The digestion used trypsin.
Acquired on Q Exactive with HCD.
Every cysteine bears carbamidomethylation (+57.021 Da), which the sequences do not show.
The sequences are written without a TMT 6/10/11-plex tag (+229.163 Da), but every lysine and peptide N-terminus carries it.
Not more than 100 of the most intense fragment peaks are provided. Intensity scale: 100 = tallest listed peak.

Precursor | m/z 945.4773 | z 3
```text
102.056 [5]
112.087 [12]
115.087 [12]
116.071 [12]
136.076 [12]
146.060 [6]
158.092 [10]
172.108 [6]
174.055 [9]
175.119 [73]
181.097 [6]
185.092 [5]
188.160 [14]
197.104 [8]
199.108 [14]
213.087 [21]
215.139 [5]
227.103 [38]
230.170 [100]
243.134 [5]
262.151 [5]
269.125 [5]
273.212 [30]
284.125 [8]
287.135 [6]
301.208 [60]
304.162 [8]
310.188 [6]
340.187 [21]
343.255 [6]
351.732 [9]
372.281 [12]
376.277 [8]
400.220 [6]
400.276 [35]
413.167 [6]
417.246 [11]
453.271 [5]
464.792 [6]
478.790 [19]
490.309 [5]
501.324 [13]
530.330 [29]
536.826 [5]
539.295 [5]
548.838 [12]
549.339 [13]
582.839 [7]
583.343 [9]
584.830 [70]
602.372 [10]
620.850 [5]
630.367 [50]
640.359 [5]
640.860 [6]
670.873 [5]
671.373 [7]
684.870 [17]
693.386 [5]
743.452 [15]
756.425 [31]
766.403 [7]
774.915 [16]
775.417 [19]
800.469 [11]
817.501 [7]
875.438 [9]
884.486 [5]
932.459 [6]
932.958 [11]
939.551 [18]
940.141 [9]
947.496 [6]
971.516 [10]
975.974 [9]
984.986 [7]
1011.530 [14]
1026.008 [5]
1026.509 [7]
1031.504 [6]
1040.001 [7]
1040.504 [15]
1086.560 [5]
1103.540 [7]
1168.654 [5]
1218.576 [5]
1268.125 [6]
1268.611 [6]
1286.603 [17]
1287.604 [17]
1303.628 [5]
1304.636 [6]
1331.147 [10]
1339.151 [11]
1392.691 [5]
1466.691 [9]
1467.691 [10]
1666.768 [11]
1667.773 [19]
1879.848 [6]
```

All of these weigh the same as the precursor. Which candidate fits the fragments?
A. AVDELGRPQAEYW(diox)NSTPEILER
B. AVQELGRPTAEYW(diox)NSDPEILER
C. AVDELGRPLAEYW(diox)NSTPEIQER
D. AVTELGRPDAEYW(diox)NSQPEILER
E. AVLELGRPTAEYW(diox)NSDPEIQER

D.

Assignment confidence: good
Interpreted peaks:
  102.056 immonium E
  112.087 immonium R-17
  136.076 immonium Y
  158.092 y1-17
  175.119 y1
  185.092 internal PD-28
  199.108 internal PE-28
  213.087 internal PD
  215.139 internal EL-28
  227.103 internal PE
  230.170 intact tag
  243.134 internal EL
  273.212 a1
  284.125 internal PDA
  287.135 y2-17
  301.208 b1
  304.162 y2
  340.187 internal PEI
  372.281 a2
  400.220 y3-17
  400.276 b2
  413.167 internal PDAE
  417.246 y3
  453.271 internal PEIL
  478.790 b7^2
  501.324 b3
  530.330 y4
  584.830 b9^2
  602.372 a4
  630.367 b4
  684.870 b11^2
  743.452 b5
  756.425 y6
  766.403 b12^2
  800.469 b6
  875.438 b13^2
  884.486 y7
  932.459 b14^2
  932.958 b14^2 iso1
  939.551 b7-17
  971.516 y8
  975.974 b15^2
  1040.001 b16^2
  1040.504 b16^2 iso1
  1168.654 b9
  1286.603 y10-17
  1287.604 y10-17 iso1
  1303.628 y10
  1304.636 y10 iso1
  1466.691 y11
  1467.691 y11 iso1
  1666.768 y13
  1667.773 y13 iso1